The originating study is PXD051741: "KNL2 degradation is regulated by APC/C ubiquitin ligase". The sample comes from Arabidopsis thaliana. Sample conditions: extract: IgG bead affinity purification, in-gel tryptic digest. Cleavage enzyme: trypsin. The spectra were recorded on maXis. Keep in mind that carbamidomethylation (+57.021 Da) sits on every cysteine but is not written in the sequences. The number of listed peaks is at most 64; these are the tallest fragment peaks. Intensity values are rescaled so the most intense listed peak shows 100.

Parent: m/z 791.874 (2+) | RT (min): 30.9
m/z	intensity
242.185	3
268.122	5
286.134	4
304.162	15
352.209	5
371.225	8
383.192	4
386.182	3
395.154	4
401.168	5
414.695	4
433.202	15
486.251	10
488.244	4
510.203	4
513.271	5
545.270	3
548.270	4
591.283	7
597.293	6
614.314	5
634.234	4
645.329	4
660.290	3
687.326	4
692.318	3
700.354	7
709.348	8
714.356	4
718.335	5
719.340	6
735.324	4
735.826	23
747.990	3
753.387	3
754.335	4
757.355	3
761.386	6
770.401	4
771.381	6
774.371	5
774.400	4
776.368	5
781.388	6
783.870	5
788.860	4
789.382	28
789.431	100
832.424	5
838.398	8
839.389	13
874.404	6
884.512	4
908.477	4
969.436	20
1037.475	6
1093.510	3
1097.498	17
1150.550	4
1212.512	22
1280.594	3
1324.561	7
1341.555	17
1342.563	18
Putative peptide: LKEDQMEYIEER, low, 50% or LKEDQMEYLEER, low, 50%
Annotated peaks under the best match:
* 242.185 = b2
* 304.162 = y2
* 371.225 = b3
* 433.202 = y3
* 486.251 = b4
* 597.293 = b5-NH3
* 614.314 = b5
* 692.318 = y5-NH3
* 709.348 = y5
* 735.324 = y11(2+)
* 838.398 = y6
* 874.404 = b7
* 969.436 = y7
* 1037.475 = b8
* 1097.498 = y8
* 1150.550 = b9
* 1212.512 = y9
* 1324.561 = y10-NH3
* 1341.555 = y10
* 1342.563 = y10 13C